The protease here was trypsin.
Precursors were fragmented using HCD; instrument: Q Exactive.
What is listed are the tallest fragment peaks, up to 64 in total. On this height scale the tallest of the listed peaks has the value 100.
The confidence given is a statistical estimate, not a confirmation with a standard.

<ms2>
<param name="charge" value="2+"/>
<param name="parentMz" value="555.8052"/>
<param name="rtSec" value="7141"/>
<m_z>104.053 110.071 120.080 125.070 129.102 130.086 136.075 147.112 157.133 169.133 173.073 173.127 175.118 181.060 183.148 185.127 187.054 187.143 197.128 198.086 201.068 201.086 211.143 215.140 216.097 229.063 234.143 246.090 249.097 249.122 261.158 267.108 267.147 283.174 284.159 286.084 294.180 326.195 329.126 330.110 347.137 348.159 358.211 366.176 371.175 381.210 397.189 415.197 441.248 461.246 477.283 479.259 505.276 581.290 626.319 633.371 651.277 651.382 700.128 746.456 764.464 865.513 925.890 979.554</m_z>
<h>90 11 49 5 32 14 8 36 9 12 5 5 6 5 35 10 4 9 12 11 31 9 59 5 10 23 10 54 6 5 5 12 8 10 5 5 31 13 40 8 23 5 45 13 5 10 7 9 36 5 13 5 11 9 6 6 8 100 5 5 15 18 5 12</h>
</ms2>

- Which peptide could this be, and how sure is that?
  * MNTLPLFFK 99%

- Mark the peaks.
  y5 (651.382) | imm M (104.053) | internal LP (211.143) | b2 (246.090) | imm F (120.080) | internal PLF (358.211) | b3-H2O (329.126) | y3 (441.248) | y1 (147.112) | internal LP-CO (183.148) | y1-H2O (129.102) | y2 (294.180) | b2-NH3 (229.063) | b3 (347.137) | y7 (865.513) | y6 (764.464) | y1-NH3 (130.086) | y5 2+ (326.195) | y8 (979.554) | internal TL-H2O (197.128) | internal NT-H2O (198.086) | internal PLFF (505.276) | internal NT (216.097) | internal TL-CO (187.143) | b3-NH3 (330.110) | internal LF (261.158) | internal TL (215.140)

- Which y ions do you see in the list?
  y1, y2, y3, y5, y6, y7 and y8.